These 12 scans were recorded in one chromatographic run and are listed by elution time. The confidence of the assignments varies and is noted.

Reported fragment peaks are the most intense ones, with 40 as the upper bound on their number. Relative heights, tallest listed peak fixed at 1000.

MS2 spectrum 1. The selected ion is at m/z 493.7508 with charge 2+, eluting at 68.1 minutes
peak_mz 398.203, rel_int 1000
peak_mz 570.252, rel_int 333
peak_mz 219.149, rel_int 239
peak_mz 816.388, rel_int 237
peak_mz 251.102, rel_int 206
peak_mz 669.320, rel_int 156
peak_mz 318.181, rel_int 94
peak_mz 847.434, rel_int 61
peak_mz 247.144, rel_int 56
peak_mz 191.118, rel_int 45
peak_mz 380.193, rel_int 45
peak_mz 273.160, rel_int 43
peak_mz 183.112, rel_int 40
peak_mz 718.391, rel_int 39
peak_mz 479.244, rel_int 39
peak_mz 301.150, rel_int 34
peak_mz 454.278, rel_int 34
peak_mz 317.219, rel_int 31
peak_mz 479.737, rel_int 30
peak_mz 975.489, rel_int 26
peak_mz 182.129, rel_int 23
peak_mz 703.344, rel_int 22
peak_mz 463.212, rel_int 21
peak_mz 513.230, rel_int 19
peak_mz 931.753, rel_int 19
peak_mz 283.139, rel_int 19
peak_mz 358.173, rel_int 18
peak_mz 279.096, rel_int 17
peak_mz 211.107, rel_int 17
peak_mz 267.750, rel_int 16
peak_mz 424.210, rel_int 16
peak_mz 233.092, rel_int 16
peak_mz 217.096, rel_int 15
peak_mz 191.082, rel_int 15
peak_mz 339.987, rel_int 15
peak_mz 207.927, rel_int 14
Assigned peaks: 219.15 (VF-CO internal), 247.14 (VF internal), 283.14 (y3-H2O), 301.15 (y3), 318.18 (b3), 380.19 (y4-H2O), 398.20 (y4), 513.23 (y5), 570.25 (y6), 669.32 (y7), 816.39 (y8)
Proposed sequence: AVFVGDPN(-nh3)GK
Assignment confidence: medium
Runners-up: nothing close

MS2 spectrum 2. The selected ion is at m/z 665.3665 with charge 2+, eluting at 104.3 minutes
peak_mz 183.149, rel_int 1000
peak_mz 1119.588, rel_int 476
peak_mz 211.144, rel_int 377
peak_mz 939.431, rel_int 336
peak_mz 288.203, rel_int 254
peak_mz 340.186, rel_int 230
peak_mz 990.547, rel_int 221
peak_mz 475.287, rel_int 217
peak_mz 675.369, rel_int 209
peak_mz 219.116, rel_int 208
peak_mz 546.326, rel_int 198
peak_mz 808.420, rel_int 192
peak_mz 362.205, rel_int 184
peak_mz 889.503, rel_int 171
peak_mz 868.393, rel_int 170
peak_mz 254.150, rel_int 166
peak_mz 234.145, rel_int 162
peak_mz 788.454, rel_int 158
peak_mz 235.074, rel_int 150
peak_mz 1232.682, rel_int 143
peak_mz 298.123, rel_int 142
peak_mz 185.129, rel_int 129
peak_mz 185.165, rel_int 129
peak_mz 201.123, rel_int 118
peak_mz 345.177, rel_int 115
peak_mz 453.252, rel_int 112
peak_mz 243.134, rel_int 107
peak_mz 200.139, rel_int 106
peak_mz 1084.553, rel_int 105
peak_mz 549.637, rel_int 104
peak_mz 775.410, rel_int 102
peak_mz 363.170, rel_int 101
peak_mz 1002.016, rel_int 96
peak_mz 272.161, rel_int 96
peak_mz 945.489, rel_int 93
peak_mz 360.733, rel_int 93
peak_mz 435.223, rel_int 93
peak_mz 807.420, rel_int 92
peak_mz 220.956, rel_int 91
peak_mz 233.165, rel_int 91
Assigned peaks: 183.15 (a2), 185.13 (AL internal), 211.14 (b2), 234.15 (y2), 243.13 (LE internal), 340.19 (b3), 345.18 (y3-NH3), 362.21 (y3), 475.29 (y4), 546.33 (y5), 675.37 (y6), 788.45 (y7), 889.50 (y8), 990.55 (y9), 1119.59 (y10), 1232.68 (y11)
Proposed sequence: PLETTIEALQSK
Assignment confidence: high
Runners-up: nothing close

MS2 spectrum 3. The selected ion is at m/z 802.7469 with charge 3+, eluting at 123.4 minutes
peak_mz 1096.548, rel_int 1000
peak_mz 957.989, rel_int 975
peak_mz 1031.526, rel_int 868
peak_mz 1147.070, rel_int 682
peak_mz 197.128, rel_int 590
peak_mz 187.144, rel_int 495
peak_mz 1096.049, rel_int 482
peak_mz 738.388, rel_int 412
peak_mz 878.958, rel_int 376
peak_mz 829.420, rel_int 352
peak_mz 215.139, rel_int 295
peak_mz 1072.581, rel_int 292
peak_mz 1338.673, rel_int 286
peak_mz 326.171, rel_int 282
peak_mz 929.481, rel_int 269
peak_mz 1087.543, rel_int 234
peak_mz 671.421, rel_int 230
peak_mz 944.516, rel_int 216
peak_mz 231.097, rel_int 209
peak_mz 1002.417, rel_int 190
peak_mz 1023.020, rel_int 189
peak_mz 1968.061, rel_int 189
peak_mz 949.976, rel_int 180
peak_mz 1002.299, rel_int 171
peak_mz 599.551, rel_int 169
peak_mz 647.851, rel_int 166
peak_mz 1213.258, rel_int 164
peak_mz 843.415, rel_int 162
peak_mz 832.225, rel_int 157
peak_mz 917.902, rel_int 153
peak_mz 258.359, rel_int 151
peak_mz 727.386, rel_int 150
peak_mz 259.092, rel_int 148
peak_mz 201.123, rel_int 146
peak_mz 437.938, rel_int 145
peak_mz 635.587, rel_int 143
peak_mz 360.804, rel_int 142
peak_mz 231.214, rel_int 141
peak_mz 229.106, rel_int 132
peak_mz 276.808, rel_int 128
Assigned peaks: 187.14 (a2), 197.13 (b2-H2O), 201.12 (TV internal), 215.14 (b2), 231.10 (TE internal), 326.17 (b3-H2O), 671.42 (y6), 829.42 (y14(2+)), 878.96 (y15(2+)), 929.48 (y16(2+)), 944.52 (y9), 957.99 (y17(2+)), 1023.02 (y18-NH3(2+)), 1031.53 (y18(2+)), 1072.58 (y10), 1087.54 (y19-NH3(2+)), 1096.05 (y19(2+)), 1096.55 (y19(2+)+i), 1338.67 (y12)
Proposed sequence: LTEFGTVYRHEQSGELNGLVR picked at isotope +1
Assignment confidence: high
Runners-up: nothing close

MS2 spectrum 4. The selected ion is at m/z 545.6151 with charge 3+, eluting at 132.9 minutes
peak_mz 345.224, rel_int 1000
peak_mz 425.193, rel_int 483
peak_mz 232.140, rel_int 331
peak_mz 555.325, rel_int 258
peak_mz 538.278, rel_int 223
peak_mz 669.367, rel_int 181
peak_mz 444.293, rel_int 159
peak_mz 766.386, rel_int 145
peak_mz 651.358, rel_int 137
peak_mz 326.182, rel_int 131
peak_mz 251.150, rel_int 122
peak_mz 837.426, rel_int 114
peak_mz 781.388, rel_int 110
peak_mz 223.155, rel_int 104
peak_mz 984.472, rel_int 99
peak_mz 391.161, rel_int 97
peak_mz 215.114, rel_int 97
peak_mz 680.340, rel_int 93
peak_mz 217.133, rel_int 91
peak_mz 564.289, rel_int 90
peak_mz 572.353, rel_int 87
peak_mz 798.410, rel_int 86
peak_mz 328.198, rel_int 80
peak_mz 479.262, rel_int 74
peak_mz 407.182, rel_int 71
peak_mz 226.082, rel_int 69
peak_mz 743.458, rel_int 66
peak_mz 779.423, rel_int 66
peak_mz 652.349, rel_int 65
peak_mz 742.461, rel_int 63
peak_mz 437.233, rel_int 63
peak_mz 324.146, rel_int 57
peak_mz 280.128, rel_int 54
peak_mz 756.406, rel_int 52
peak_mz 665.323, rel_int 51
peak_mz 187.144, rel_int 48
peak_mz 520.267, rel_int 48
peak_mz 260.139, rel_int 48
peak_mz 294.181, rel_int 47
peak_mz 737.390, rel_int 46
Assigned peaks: 215.11 (y2-NH3), 223.16 (HI-CO internal), 226.08 (N(-nh3)Q internal), 232.14 (y2), 251.15 (HI internal), 260.14 (a2), 324.15 (WH internal), 326.18 (b5(2+)), 328.20 (y3-NH3), 345.22 (y3), 407.18 (b3-H2O), 425.19 (b3), 444.29 (y4), 479.26 (HIID internal), 520.27 (b4-H2O), 538.28 (b4), 555.33 (y5-NH3), 572.35 (y5), 651.36 (b5), 669.37 (y6), 766.39 (b6), 781.39 (y7-NH3), 798.41 (y7), 837.43 (b7), 984.47 (y9)
Proposed sequence: TWHIIDAEN(-nh3)QVLGR
Assignment confidence: medium
Runners-up: TWHIIDAENQ(-nh3)VLGR [very low]
Localization is not certain.

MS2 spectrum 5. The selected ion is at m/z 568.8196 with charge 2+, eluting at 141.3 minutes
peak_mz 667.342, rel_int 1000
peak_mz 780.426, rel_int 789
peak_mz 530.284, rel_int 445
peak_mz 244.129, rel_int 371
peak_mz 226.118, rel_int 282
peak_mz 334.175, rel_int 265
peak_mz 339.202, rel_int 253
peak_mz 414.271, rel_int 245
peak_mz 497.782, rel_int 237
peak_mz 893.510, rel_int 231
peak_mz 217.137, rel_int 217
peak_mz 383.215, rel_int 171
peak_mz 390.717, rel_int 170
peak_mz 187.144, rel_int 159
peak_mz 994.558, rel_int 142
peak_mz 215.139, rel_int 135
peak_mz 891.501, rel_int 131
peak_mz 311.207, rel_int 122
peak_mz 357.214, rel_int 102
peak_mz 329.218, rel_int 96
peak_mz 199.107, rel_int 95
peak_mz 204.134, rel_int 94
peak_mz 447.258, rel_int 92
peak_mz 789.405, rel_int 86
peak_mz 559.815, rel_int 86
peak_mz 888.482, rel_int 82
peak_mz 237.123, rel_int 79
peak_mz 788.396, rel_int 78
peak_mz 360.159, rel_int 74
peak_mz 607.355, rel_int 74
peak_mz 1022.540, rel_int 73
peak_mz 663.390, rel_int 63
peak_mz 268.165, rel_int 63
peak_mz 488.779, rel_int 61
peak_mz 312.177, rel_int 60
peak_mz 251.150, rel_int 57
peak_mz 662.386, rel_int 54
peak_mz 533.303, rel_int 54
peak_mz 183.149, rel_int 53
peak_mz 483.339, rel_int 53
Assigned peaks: 187.14 (TI-CO internal), 215.14 (TI internal), 226.12 (b3-H2O), 244.13 (b3), 251.15 (LH internal), 312.18 (y2), 329.22 (a4), 334.18 (y5(2+)), 339.20 (b4-H2O), 357.21 (b4), 383.22 (y3), 390.72 (y6(2+)), 447.26 (y7(2+)), 488.78 (y8-H2O(2+)), 497.78 (y8(2+)), 530.28 (y4), 533.30 (y9(2+)), 559.82 (p-H2O(2+)), 607.36 (b6), 667.34 (y5), 780.43 (y6), 893.51 (y7), 994.56 (y8)
Proposed sequence: AATILHFAHR
Assignment confidence: high
Runners-up: nothing close

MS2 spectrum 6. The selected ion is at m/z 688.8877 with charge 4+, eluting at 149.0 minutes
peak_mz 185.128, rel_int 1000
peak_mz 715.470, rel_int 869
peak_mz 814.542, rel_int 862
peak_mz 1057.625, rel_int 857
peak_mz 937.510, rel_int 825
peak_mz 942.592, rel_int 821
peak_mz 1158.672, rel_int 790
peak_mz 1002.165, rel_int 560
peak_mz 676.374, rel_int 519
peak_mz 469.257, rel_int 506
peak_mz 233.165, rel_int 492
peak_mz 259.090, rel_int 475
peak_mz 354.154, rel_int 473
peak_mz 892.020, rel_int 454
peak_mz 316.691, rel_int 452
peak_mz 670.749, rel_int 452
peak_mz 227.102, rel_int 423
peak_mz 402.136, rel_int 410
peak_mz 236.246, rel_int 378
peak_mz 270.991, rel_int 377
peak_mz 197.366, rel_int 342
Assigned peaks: 185.13 (b2), 227.10 (EP internal), 259.09 (EE internal), 469.26 (b8(2+)), 715.47 (y6), 814.54 (y7), 937.51 (b8), 942.59 (y9), 1057.63 (y10), 1158.67 (y11)
Proposed sequence: ALEEPLRQIVANTGTTDGAVVLEKVK picked at isotope +1
Assignment confidence: fairly high
Runners-up: nothing close

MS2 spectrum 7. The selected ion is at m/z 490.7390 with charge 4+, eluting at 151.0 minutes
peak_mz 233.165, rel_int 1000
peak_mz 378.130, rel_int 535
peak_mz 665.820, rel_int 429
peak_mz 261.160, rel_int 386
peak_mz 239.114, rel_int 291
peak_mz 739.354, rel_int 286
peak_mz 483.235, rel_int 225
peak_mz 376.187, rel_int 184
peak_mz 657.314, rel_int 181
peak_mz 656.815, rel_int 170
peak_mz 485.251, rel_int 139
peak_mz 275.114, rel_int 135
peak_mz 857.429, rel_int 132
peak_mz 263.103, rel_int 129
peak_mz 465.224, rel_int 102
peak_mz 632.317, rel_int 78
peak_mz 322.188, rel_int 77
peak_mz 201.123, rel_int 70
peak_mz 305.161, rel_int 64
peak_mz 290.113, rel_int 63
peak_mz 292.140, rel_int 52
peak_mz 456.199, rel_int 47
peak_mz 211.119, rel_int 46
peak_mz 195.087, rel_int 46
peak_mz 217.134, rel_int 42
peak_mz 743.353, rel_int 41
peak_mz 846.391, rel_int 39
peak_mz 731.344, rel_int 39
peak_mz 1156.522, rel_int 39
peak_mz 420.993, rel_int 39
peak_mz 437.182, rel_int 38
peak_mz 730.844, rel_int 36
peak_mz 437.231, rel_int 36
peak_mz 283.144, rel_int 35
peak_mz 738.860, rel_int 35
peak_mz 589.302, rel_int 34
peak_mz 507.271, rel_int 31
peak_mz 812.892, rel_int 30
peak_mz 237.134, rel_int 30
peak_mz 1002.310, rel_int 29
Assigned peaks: 211.12 (a2), 239.11 (b2), 305.16 (y2-NH3), 322.19 (y2), 465.22 (b4-H2O), 483.24 (b4), 485.25 (y3), 507.27 (y7(2+)), 632.32 (y4), 665.82 (y10(2+)), 730.84 (y11-NH3(2+)), 731.34 (y11-NH3(2+)+i), 739.35 (y11(2+)), 743.35 (y5-NH3), 812.89 (y12(2+)), 857.43 (y6)
Proposed sequence: HTPFFN(-nh3)GYRPQFYFR
Assignment confidence: medium
Runners-up: nothing close

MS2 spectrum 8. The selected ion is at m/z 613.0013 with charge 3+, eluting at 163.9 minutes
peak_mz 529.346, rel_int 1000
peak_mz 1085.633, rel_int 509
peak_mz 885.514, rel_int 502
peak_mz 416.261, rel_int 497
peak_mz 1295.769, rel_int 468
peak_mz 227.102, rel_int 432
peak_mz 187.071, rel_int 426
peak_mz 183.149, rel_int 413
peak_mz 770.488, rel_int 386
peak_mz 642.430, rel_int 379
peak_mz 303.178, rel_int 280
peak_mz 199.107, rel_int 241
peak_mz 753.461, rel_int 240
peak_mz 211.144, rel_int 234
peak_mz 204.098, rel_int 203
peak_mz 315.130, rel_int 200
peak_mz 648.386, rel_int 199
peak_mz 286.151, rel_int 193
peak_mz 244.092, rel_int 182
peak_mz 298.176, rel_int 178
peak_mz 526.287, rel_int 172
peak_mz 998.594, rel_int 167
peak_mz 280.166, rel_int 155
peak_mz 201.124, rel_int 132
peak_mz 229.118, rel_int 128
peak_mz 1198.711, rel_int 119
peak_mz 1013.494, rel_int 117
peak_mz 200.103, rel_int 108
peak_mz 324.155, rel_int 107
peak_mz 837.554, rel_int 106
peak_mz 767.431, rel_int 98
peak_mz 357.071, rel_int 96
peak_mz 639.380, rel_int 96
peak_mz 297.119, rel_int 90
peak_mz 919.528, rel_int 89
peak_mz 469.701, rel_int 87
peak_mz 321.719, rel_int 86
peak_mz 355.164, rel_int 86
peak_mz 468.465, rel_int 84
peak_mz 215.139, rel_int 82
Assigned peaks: 183.15 (PL-CO internal), 187.07 (b2), 199.11 (PE-CO internal), 200.10 (AQ internal), 201.12 (LS internal), 211.14 (PL internal), 227.10 (PE internal), 229.12 (LD internal), 244.09 (DQ internal), 280.17 (PLS-H2O internal), 286.15 (y2-NH3), 297.12 (b3-H2O), 298.18 (PLS internal), 303.18 (y2), 315.13 (b3), 321.72 (y5(2+)), 324.16 (PEP internal), 416.26 (y3), 526.29 (PLSLD internal), 529.35 (y4), 639.38 (y11-H2O(2+)), 642.43 (y5), 648.39 (y11(2+)), 753.46 (y6-NH3), 770.49 (y6), 885.51 (y7), 998.59 (y8), 1085.63 (y9), 1198.71 (y10), 1295.77 (y11)
Proposed sequence: DAQPEPLSLDQLLLQR picked at isotope +1
Assignment confidence: high
Runners-up: nothing close

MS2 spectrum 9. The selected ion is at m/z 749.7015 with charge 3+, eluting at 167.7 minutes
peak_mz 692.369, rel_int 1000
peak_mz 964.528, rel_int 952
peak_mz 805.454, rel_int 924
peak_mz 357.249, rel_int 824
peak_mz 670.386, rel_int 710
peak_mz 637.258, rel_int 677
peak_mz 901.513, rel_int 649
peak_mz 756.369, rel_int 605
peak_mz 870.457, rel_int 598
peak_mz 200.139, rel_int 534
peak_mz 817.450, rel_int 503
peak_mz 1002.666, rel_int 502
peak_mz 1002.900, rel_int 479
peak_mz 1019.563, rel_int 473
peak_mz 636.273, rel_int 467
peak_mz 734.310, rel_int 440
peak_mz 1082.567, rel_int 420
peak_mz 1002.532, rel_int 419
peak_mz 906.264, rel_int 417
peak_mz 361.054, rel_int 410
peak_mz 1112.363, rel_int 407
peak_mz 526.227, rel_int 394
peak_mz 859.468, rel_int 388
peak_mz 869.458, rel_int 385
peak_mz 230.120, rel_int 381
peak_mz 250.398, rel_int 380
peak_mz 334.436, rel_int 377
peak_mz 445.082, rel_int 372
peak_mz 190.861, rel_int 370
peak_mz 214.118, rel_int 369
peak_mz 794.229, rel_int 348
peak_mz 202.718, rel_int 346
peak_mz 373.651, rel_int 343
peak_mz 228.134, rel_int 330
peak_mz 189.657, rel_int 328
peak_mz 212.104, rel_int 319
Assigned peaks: 526.23 (b10(2+)), 636.27 (b6-H2O), 637.26 (b6-NH3), 692.37 (y6-CH4SO), 734.31 (b7-NH3), 756.37 (y6), 805.45 (y7-CH4SO), 869.46 (y7), 870.46 (y7+i), 1082.57 (y9)
Proposed sequence: QSSHVDPNADLNVISM(ox)LFSR picked at isotope +1
Assignment confidence: low
Runners-up: nothing close

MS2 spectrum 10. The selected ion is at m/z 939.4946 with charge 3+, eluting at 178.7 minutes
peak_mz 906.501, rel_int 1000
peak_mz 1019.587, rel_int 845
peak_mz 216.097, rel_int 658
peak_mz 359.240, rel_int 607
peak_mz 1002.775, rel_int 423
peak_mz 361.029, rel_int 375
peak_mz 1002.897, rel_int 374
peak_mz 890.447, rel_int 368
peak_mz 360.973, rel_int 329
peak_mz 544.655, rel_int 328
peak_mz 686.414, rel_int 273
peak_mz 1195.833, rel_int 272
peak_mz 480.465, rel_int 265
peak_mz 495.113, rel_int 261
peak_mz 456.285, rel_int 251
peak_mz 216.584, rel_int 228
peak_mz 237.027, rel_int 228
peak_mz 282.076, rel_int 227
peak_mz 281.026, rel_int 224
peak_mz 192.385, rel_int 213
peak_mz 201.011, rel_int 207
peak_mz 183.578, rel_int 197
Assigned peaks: 216.10 (b2), 359.24 (y3), 686.41 (y6), 906.50 (y8), 1019.59 (y9)
Proposed sequence: SQADIDKLIDPDIDEKLGYVLDAIR picked at isotope +1
Assignment confidence: low
Runners-up: nothing close

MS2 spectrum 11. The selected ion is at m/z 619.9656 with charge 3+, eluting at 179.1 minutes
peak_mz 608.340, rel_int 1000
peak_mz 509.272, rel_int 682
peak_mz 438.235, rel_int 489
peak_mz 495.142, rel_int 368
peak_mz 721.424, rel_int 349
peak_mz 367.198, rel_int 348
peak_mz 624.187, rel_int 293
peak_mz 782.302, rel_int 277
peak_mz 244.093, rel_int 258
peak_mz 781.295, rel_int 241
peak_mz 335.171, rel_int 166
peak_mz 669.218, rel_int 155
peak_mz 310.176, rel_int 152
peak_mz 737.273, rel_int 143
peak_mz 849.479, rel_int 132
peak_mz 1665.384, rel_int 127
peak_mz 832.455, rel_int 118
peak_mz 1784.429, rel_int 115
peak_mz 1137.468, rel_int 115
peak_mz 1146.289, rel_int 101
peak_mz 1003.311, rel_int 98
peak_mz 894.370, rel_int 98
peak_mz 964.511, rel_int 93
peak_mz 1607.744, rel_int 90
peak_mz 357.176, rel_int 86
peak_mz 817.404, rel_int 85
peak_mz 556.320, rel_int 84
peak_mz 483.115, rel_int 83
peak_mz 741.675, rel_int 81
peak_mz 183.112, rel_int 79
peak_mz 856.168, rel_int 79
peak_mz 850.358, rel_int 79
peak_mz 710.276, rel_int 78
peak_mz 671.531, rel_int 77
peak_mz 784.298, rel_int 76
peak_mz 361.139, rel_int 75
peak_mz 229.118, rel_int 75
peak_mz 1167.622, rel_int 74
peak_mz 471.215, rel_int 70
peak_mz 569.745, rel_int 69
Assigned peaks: 229.12 (ID internal), 244.09 (DQ internal), 310.18 (y2), 357.18 (IDQ internal), 367.20 (y3), 438.24 (y4), 509.27 (y5), 608.34 (y6), 721.42 (y7), 781.30 (b7), 832.46 (y8-NH3), 849.48 (y8), 964.51 (y9), 1137.47 (b10)
Proposed sequence: AAITEEIIDQIVAAGYK, carrying an iron(III) ion in place of three protons (+52.911 Da) at an undetermined site
Assignment confidence: fairly high
Runners-up: nothing close

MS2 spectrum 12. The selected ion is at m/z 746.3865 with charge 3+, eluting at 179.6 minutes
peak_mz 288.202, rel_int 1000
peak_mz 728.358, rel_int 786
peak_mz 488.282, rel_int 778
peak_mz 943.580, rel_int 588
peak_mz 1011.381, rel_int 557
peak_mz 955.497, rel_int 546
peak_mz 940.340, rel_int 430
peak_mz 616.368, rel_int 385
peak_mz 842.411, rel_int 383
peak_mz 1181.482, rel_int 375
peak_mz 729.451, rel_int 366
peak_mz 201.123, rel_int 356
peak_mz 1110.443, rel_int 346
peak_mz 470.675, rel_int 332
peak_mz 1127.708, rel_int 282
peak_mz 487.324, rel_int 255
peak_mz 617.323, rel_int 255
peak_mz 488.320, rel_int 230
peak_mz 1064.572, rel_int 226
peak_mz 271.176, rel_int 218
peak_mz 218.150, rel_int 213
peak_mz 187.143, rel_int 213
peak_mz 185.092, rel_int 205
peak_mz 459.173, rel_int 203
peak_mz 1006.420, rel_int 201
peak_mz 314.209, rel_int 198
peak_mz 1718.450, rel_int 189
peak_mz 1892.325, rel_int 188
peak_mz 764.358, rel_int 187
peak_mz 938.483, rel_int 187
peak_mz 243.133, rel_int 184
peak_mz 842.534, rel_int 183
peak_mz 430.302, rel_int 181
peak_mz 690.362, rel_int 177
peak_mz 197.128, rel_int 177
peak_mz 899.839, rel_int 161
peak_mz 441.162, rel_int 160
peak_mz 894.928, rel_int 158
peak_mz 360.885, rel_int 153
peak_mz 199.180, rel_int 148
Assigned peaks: 201.12 (y2-NH3), 218.15 (y2), 314.21 (y3-NH3), 430.30 (y4), 487.32 (y5), 616.37 (y6), 729.45 (y7), 842.53 (y8), 940.34 (b10), 943.58 (y9), 1011.38 (b11), 1110.44 (b12), 1127.71 (y11), 1181.48 (b13)
Proposed sequence: AAAEM(ox)AAGNDAVAITLLEGVLAK plus a sodium ion in place of a proton (+21.982 Da), site not determined
Assignment confidence: fairly high
Runners-up: nothing close

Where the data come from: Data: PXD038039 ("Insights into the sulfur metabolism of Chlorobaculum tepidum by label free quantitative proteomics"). Species: Chlorobaculum tepidum TLS. Label-free proteomics of the green sulfur bacterium Chlorobaculum tepidum at different metabolic states: sulfur production (10 h), start (20 h) and end (40 h) of sulfur consumption after incubation. Whole cell lysates and purified extracellular sulfur globules were analysed. Experimental condition: material: whole cell lysate; time: 40 hours post incubation. Digestion was done with trypsin. Fragment ions were generated by HCD.